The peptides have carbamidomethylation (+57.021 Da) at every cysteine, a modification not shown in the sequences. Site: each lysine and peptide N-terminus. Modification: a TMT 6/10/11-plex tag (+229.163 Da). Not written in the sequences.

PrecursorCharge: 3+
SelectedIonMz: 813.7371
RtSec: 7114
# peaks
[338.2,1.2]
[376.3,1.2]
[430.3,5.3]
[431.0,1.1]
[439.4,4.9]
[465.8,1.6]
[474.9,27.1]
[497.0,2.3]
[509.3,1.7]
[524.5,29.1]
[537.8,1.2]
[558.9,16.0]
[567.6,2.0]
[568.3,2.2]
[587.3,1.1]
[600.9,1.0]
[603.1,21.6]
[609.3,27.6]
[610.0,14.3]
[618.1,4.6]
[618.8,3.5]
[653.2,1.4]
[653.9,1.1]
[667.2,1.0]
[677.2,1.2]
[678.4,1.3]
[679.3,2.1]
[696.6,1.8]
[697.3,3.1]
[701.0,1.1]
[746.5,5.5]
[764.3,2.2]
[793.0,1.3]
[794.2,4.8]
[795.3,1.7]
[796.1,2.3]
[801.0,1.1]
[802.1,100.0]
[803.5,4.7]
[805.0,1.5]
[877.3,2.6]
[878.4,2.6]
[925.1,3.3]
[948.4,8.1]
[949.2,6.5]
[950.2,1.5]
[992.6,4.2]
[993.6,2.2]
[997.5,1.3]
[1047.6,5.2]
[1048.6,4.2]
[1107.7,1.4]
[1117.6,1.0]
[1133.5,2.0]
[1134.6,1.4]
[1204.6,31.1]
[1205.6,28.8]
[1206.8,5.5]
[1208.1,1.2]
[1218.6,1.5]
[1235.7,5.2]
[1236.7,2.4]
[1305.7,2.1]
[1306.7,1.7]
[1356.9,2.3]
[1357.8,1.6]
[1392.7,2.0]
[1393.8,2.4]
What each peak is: {"b7 2+": 474.9, "y8 2+": 497.0, "b8 2+": 524.5, "b9-H2O 2+": 558.9, "y10 2+": 603.1, "b10-H2O 2+": 609.3, "b7": 948.4, "y8": 992.6, "y8 isotope": 993.6, "b8": 1047.6, "b8 isotope": 1048.6, "y10": 1204.6, "y10 isotope": 1205.6, "b10": 1235.7, "b10 isotope": 1236.7, "y11": 1305.7, "y11 isotope": 1306.7, "y12": 1392.7}
Possible sequences:
1. ACSESLAVSTPDPDLDTLYR 99%
Mods: only the fixed ones
Monoisotopic mass: 2438.1838 Da
Error: +2.3 ppm
Share of listed intensity explained: 50%
Bond coverage: 5 of 19
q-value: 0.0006
Stretches of unproven order: A1-A7, P11-D12, P13-R20

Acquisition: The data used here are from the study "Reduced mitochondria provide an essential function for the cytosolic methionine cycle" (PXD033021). Organism of origin: Paratrimastix pyriformis. Conditions of this sample: material: cells; tmt channels: differential centrifugation subcellular fractions (LOPIT). Proteolysis: trypsin. These are CID spectra acquired on Orbitrap Fusion. MS2 resolution: low (0.5 m/z tolerance).